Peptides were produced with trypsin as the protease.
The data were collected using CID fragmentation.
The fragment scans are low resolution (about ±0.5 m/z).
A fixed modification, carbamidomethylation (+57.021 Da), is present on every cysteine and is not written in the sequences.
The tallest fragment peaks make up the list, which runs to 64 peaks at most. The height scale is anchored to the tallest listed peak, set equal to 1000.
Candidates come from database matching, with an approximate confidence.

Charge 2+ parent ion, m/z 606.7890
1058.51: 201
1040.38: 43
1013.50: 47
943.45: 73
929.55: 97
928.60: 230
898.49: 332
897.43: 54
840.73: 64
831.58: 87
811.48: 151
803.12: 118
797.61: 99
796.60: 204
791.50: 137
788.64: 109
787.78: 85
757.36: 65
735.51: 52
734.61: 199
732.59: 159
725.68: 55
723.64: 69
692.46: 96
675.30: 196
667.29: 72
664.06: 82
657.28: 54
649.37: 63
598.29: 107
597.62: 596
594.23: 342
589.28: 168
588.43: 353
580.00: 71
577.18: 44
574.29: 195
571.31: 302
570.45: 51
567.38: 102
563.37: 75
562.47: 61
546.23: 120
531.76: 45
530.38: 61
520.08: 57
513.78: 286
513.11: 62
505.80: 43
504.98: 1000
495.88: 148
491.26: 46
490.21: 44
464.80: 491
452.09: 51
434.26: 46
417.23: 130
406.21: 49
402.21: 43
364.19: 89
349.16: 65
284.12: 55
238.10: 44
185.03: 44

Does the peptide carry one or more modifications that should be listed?
Affirmative: a heavy SILAC label on K5 and a heavy SILAC label on K10.

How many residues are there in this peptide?
10 residues long.

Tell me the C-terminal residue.
Residue: lysine (K).

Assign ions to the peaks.
m/z 417.23: y3
m/z 546.23: y4
m/z 675.30: y5
m/z 811.48: y6
m/z 406.21: y6++
m/z 898.49: y7
m/z 513.78: y8++
m/z 571.31: y9++
m/z 402.21: b4
m/z 667.29: b6
m/z 943.45: b8
m/z 1058.51: b9
m/z 657.28: y5-H2O
m/z 504.98: y8-H2O++
m/z 649.37: b6-H2O
m/z 1040.38: b9-H2O
m/z 597.62: prec-H2O++

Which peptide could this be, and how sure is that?
ADQSK(+8)EEFDK(+8)
Match confidence: 0.99

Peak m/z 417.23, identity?
Assignment for m/z 417.23: y3, i.e. the last 3 residues (FDK), charge 1+.